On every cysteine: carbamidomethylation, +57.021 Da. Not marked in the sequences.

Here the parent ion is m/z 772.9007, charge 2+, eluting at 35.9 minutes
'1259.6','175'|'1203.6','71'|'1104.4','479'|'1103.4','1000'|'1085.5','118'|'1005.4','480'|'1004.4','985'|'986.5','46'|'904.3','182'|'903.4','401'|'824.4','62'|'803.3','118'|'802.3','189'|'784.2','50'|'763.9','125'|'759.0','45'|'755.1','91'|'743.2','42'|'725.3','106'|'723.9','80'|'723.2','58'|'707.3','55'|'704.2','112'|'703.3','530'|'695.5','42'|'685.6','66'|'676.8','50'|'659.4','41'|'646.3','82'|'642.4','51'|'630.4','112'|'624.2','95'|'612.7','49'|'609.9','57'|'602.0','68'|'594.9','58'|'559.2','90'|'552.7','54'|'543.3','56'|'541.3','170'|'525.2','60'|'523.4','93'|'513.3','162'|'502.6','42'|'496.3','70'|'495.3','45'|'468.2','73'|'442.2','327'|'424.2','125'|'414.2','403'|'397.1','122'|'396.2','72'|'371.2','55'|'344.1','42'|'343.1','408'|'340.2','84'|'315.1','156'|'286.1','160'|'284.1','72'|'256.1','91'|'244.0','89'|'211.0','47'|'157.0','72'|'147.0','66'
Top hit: VGEGVVTTVGSSTSHK (99%)
Mods: none | Intensity explained: 82% | Species: Filifactor alocis | Measured neutral mass: 1543.787 Da | Order not shown by the fragments: V1-G2, S12-T13
Ion assignments:
'1259.6','175' "y13"|'1203.6','71' "unknown"|'1104.4','479' "y11 13C"|'1103.4','1000' "y11"|'1085.5','118' "y11-H2O"|'1005.4','480' "y10 13C"|'1004.4','985' "y10"|'986.5','46' "unknown"|'904.3','182' "y9 13C"|'903.4','401' "y9"|'824.4','62' "b9-H2O"|'803.3','118' "y8 13C"|'802.3','189' "y8"|'784.2','50' "unknown"|'763.9','125' "precursor-H2O++"|'759.0','45' "unknown"|'755.1','91' "unknown"|'743.2','42' "b8"|'725.3','106' "b8-H2O"|'723.9','80' "unknown"|'723.2','58' "unknown"|'707.3','55' "unknown"|'704.2','112' "y7 13C"|'703.3','530' "y7"|'695.5','42' "unknown"|'685.6','66' "unknown"|'676.8','50' "unknown"|'659.4','41' "unknown"|'646.3','82' "y6"|'642.4','51' "b7"|'630.4','112' "y13++"|'624.2','95' "b7-H2O"|'612.7','49' "unknown"|'609.9','57' "unknown"|'602.0','68' "y12++"|'594.9','58' "unknown"|'559.2','90' "y5"|'552.7','54' "unknown"|'543.3','56' "y11-H2O++"|'541.3','170' "b6"|'525.2','60' "unknown"|'523.4','93' "b6-H2O"|'513.3','162' "a6"|'502.6','42' "unknown"|'496.3','70' "unknown"|'495.3','45' "unknown"|'468.2','73' "unknown"|'442.2','327' "b5"|'424.2','125' "b5-H2O"|'414.2','403' "a5"|'397.1','122' "unknown"|'396.2','72' "unknown"|'371.2','55' "y3"|'344.1','42' "unknown"|'343.1','408' "b4"|'340.2','84' "unknown"|'315.1','156' "a4"|'286.1','160' "b3"|'284.1','72' "y2"|'256.1','91' "unknown"|'244.0','89' "unknown"|'211.0','47' "unknown"|'157.0','72' "b2"|'147.0','66' "y1"

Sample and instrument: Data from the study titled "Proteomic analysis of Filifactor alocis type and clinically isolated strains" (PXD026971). This one is from Filifactor alocis. The sample: material: cells; medium: fastidious anaerobe agar; time: 3 days; extract: tryptic digest (PreOmics iST). Digestion protease: trypsin. Mass spectrometer: Orbitrap Fusion. Fragmentation method: HCD. Fragment masses are of low resolution, good to about 0.5 m/z.